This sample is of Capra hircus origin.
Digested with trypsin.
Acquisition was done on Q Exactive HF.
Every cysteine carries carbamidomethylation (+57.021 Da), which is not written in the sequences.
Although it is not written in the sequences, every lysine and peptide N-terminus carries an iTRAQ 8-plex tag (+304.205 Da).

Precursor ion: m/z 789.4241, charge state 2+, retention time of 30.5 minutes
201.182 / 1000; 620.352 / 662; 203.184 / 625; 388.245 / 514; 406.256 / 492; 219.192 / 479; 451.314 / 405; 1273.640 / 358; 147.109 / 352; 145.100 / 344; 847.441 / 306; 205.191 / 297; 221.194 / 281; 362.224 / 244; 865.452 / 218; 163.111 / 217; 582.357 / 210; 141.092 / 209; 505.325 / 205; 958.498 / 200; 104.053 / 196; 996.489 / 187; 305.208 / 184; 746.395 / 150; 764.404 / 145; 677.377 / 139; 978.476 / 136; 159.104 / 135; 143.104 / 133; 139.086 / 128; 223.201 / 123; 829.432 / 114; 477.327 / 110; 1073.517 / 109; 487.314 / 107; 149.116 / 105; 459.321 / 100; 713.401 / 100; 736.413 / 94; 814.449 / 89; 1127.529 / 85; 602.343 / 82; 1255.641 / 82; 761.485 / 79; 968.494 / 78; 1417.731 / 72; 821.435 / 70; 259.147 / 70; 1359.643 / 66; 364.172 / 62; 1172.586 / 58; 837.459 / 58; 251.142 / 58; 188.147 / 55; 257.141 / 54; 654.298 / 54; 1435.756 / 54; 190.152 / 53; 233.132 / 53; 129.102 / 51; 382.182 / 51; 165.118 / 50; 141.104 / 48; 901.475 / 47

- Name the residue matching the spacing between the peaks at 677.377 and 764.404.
  The step is 87.027; serine (S) has residue mass 87.032 and matches it.

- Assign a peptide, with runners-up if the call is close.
    TVDGSTMMK (confidence 0.99)

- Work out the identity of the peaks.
  imm M at 104.053; tag ion at 305.208; b1 at 406.256; y1 at 451.314; a2 at 477.327; b2-H2O at 487.314; b2 at 505.325; y2 at 582.357; b3-H2O at 602.343; b3 at 620.352; b4 at 677.377; y3 at 713.401; a5 at 736.413; b5-H2O at 746.395; b5 at 764.404; y4 at 814.449; a6 at 837.459; b6-H2O at 847.441; b6 at 865.452; y5 at 901.475; y6 at 958.498; a7 at 968.494; b7-H2O at 978.476; b7 at 996.489; y7 at 1073.517; b8 at 1127.529; y8 at 1172.586

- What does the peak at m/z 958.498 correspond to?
  The peak at m/z 958.498 belongs to y6, i.e. the last 6 residues (GSTMMK), charge 1+.

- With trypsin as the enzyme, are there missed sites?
  It has none.

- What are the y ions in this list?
  y1, y2, y3, y4, y5, y6, y7 and y8.